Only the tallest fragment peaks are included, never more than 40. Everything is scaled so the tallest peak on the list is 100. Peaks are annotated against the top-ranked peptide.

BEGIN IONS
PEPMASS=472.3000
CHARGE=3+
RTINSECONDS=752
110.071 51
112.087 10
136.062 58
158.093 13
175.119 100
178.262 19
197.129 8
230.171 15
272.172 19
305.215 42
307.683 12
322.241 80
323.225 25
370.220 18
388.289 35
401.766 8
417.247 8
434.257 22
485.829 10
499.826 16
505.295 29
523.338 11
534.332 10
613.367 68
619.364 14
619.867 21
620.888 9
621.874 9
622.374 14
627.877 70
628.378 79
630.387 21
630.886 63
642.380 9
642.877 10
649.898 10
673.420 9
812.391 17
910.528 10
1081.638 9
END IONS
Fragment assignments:
175.119 y(1) +R
417.247 y(3) +IE
613.367 y(5) +PV
523.338 y(6)++ +K(+304.21)
370.220 b(3) +VNR
401.766 b(4)++ +K(+304.21)
499.826 b(6)++ +PV
620.888 b(8)++ +IE
158.093 y(1)-NH3
649.898 y(8)-NH3++
112.087 imm. R-NH3
305.215 tag ion
Putative peptide: VNRK(+304.21)PVIER (firm)
Mods: a TMTpro tag on K4 | Calculated mass: 1413.8741 Da | Precursor mass error: +2.9 ppm | Share of listed intensity explained: 29% | Backbone bonds with an ion: 4 of 8 | Protein's organism: Mus musculus | Residues the ladder does not order: V1-R3, P5-V6, I7-E8

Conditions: Species: Mus musculus. Sample conditions: material: heart. Protease used: trypsin. For these measurements the instrument was Orbitrap Fusion Lumos and fragmentation was done by HCD.